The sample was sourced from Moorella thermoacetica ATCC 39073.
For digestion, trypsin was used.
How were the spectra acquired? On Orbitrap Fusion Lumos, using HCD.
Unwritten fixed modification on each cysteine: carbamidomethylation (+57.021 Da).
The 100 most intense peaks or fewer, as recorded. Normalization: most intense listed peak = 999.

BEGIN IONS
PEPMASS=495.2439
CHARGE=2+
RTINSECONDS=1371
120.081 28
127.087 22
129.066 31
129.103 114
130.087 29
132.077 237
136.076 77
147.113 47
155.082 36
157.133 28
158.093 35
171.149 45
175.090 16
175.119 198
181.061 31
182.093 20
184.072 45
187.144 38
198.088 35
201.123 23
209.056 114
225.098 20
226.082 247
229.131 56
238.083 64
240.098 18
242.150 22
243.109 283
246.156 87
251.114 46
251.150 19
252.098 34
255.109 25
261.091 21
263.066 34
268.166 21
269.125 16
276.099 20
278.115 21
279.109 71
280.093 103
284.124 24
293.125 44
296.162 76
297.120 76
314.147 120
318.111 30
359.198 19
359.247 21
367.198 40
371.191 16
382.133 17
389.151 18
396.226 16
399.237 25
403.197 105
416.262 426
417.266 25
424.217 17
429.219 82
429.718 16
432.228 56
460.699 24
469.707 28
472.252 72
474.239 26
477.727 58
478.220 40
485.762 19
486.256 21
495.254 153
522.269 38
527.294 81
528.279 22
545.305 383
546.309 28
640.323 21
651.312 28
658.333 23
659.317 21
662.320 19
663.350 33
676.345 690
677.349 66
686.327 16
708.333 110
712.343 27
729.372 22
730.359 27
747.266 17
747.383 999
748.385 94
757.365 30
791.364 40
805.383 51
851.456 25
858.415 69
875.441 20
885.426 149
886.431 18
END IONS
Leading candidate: NQAMEGLAR
Confidence in the match: confident, 99%
Monoisotopic mass: 988.4760 Da
Matched intensity: 59%
Backbone bonds with an ion: 7 of 8
Order taken from the database: G6-L7
Assigned peaks: 158.09 = y1-NH3 | 175.12 = y1 | 225.10 = b2-H2O | 226.08 = b2-NH3 | 229.13 = y2-NH3 | 242.15 = internal GLA | 243.11 = b2 | 246.16 = y2 | 261.09 = internal ME | 297.12 = b3-NH3 | 314.15 = b3 | 318.11 = internal MEG | 371.19 = internal EGLA | 389.15 = internal AMEG | 399.24 = y4-NH3 | 416.26 = y4 | 417.27 = y4 iso1 | 429.22 = y8-H2O^2 | 429.72 = y8-H2O^2 iso1 | 527.29 = y5-H2O | 528.28 = y5-NH3 | 545.31 = y5 | 546.31 = y5 iso1 | 658.33 = y6-H2O | 659.32 = y6-NH3 | 676.35 = y6 | 677.35 = y6 iso1 | 729.37 = y7-H2O | 730.36 = y7-NH3 | 747.38 = y7 | 748.39 = y7 iso1 | 858.42 = y8-NH3 | 875.44 = y8